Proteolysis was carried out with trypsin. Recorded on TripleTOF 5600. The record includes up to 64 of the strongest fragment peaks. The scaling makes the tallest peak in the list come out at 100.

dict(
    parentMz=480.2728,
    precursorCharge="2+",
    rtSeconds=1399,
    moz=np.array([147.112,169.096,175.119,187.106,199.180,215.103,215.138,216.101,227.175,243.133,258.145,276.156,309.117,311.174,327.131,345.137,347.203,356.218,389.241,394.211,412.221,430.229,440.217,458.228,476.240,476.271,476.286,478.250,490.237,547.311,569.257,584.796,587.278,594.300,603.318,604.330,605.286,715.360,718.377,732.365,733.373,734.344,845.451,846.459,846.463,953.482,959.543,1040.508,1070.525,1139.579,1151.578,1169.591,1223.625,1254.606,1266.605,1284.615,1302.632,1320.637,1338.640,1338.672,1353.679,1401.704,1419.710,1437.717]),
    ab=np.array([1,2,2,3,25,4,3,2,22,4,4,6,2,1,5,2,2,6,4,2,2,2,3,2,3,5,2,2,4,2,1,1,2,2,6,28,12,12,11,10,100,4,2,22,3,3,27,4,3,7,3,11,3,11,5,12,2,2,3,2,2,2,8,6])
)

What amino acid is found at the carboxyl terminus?
K, lysine.

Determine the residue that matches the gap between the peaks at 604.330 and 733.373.
The residue matching the gap of 129.043 is glutamate (E), residue mass 129.043.

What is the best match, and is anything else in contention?
1) LLEGASIEK [very strong]

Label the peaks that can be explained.
147.112: y(1), 199.180: a(2), 215.138: internal LE-CO, 227.175: b(2), 243.133: internal LE, 258.145: y(2)-H2O, 276.156: y(2), 356.218: b(3), 389.241: y(3), 476.271: y(4), 547.311: y(5), 604.330: y(6), 715.360: y(7)-H2O, 733.373: y(7), 846.459: y(8), 959.543: p

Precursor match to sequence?
A theoretical m/z of 480.2740 puts the error at -2.6 ppm.

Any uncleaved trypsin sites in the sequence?
It has none.

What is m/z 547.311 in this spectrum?
Assignment for m/z 547.311: y(5), i.e. the last 5 residues (ASIEK), charge 1+.

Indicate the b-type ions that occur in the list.
b2 and b3.